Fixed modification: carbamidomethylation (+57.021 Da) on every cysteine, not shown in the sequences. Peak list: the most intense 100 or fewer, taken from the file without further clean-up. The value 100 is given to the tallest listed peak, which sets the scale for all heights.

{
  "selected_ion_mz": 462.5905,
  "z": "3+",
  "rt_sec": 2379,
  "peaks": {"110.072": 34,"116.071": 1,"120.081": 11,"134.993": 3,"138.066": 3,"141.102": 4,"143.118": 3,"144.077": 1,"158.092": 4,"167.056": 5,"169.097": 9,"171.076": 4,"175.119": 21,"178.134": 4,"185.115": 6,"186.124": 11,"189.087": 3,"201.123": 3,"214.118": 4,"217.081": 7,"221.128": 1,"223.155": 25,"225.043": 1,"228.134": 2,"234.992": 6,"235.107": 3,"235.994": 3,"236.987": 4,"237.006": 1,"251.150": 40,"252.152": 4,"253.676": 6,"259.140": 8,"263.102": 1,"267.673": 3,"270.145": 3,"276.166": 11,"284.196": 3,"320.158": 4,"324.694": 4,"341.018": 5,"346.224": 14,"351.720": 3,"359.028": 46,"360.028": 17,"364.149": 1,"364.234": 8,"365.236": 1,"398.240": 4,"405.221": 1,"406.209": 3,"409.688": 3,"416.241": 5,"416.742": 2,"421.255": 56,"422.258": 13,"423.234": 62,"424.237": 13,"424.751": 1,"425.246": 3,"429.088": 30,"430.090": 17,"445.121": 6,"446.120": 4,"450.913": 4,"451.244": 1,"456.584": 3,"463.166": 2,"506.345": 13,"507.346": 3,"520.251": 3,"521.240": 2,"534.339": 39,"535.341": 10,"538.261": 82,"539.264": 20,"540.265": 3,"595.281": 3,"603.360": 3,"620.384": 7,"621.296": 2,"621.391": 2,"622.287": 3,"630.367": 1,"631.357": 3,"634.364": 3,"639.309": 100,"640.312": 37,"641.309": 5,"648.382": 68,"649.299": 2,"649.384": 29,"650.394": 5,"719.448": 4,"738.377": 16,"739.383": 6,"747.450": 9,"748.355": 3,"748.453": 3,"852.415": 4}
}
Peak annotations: y1 at 175.119; y2 at 276.166; y3 at 423.234; y4 at 538.261; y5 at 639.309; y5^2+ at 320.158; y6 at 738.377; y7 at 852.415; b2 at 251.150; b3 at 364.234; b4 at 421.255; b5 at 534.339; b5^2+ at 267.673; b6 at 648.382; b6^2+ at 324.694; b7 at 747.450; b8^2+ at 424.751; y1-NH3 at 158.092; y2-NH3 at 259.140; y3-H2O at 405.221; y3-NH3 at 406.209; y4-H2O at 520.251; y4-NH3 at 521.240; y5-H2O at 621.296; y5-NH3 at 622.287; b3-H2O at 346.224; b6-H2O at 630.367; b6-NH3 at 631.357; b8-NH3^2+ at 416.241; a2 at 223.155; a5 at 506.345; a6 at 620.384; p-H2O^3+ at 456.584; internal NV-CO at 186.124; internal TD-CO at 189.087; internal VT at 201.123; internal NV at 214.118; internal TD at 217.081; internal IN at 228.134; internal DF-CO at 235.107; internal DF at 263.102; internal LLG at 284.196; internal TDF at 364.149; internal LGIN at 398.240; imm H at 110.072; imm F at 120.081; b2 isotope at 252.152; b3 isotope at 365.236; b8-NH3^2+ isotope at 416.742; b4 isotope at 422.258; y3 isotope at 424.237; a5 isotope at 507.346; b5 isotope at 535.341; y4 isotope at 539.264; y4 2nd isotope at 540.265; a6 isotope at 621.391; y5 isotope at 640.312; b6 isotope at 649.384; y6 isotope at 739.383; b7 isotope at 748.453
Candidate peptides: {"HLLGINVTDFTR": "99%"}
Modifications: none
Theoretical neutral mass: 1384.7463 Da
Explained intensity: 78%
Residues whose order the peaks leave open: H1-L2

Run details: The sample originates from Homo sapiens. The sample: strain: HUVEC; material: endothelial cell lysate immunoprecipitate; genotype: p130Cas 15F mutant overexpression; treatment: untreated; time: 0 min; extract: p130Cas IP; method: nanoLC-MS/MS Q Exactive, label-free DDA. The peptide ions were fragmented by HCD.